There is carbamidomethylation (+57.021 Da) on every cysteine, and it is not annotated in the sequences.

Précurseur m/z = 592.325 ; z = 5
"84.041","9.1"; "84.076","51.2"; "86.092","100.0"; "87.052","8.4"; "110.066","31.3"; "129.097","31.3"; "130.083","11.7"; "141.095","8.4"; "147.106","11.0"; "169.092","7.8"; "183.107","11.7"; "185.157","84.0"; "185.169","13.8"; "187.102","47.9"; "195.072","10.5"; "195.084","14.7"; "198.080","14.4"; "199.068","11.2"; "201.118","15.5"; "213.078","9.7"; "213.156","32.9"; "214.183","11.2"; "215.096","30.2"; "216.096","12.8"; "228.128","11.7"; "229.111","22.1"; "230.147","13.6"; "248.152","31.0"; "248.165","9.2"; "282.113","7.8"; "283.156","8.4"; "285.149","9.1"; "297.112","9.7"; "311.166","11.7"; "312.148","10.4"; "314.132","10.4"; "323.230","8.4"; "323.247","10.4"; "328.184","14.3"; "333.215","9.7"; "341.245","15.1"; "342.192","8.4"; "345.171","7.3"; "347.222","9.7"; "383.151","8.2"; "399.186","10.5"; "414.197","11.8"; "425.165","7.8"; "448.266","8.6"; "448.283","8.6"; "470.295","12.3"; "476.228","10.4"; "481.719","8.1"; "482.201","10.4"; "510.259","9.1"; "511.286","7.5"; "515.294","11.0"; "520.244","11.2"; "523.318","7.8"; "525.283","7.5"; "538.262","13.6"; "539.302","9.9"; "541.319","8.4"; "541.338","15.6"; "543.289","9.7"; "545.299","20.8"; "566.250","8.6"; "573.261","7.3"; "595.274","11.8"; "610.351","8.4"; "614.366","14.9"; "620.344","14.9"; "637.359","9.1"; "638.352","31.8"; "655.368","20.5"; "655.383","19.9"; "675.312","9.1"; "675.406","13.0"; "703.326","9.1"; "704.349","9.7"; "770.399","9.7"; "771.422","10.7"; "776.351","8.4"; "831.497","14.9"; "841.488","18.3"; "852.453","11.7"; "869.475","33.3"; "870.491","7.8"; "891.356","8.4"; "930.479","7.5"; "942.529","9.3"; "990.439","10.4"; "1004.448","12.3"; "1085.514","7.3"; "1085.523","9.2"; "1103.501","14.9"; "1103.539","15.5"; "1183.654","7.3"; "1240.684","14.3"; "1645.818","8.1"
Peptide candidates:
1) KLVEANVDVIVIDTAHGHSQGVLNTVTK, probable, 90%
Modifications: none
Chemical formula: C129H217N37O42
Calculated monoisotopic mass: 2956.5982 Da
Cleavages seen: 11 of 27
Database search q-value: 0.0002
Organism: Bacillus subtilis
Neutral mass: 2956.589 Da
Order taken from the database: K1-E4, V7-D8, V9-I10, V11-H16, H18-Q20, G21-V22, L23-N24, T25-V26, T27-K28
Matched peaks: y2-H2O at 230.15; y2 at 248.17; b3-H2O at 323.25; y4 at 448.28; b4 at 470.30; y10-NH3++ at 515.29; b5-H2O at 523.32; b10++ at 541.32; b5 at 541.34; y5-NH3 at 545.30; b6-H2O at 637.36; b6-NH3 at 638.35; b6 at 655.38; y6 at 675.41; y8 at 831.50; a8 at 841.49; b8-NH3 at 852.45; b8 at 869.48; y18-NH3++ at 930.48; y9-NH3 at 942.53; y11 at 1183.65; y12 at 1240.68

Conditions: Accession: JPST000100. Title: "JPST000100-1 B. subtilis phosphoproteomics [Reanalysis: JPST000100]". The biological material was derived from Bacillus subtilis. Sample details: extract: phosphopeptide enrichment. Proteolytic enzyme: trypsin. Analysis was carried out on TripleTOF 5600.